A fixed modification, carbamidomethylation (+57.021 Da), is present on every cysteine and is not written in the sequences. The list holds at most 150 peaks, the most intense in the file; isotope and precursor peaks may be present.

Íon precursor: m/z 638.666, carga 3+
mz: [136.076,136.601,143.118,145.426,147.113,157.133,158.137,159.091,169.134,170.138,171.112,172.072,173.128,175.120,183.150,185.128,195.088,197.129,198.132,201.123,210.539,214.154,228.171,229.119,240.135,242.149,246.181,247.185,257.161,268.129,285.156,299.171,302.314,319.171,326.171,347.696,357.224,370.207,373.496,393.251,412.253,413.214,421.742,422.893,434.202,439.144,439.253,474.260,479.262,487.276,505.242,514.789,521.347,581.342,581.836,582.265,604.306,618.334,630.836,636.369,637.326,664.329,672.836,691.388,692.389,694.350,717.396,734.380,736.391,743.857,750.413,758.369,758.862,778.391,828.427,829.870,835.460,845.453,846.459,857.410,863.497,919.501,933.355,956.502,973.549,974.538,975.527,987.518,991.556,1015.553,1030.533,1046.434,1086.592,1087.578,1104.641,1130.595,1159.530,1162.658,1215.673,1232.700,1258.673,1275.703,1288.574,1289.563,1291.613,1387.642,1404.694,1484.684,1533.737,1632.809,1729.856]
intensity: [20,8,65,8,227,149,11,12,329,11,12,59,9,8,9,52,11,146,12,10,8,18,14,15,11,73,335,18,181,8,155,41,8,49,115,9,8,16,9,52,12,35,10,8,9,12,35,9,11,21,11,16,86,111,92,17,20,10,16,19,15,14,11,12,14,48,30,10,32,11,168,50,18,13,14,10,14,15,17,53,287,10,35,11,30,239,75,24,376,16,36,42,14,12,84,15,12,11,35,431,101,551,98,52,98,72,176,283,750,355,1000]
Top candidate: ALPVEILNERDESSDVK [strong, 90%]
Formula: C81H136N22O31 | Calculated monoisotopic mass: 1912.9742 Da | Intensity explained: 39% | Protein: Uncharacterized protein (NEMVEDRAFT_v1g243529, A7S8B2) | Protein positions: 85-101 | Taxon: Nematostella vectensis | Neutral mass: 1912.976 Da | Order taken from the database: A1-L2, L7-D15
Fragment annotation: 147.113 = y_1+, 157.133 = a_2+, 158.137 = a_2+ isotope, 185.128 = b_2+, 228.171 = y_2-H2O+, 246.181 = y_2+, 247.185 = y_2+ isotope, 326.171 = internal-PVE, 439.253 = internal-LPVE, 758.369 = y_13-H2O++, 1291.613 = y_11+, 1404.694 = y_12+, 1533.737 = y_13+, 1632.809 = y_14+, 1729.856 = y_15+

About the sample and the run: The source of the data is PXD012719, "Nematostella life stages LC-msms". The sample derives from Nematostella vectensis. Enzymatic digestion was performed using trypsin. Analysis was carried out on Q Exactive. Multiply charged fragments may be listed at their singly charged m/z, since the data were charge-deconvoluted.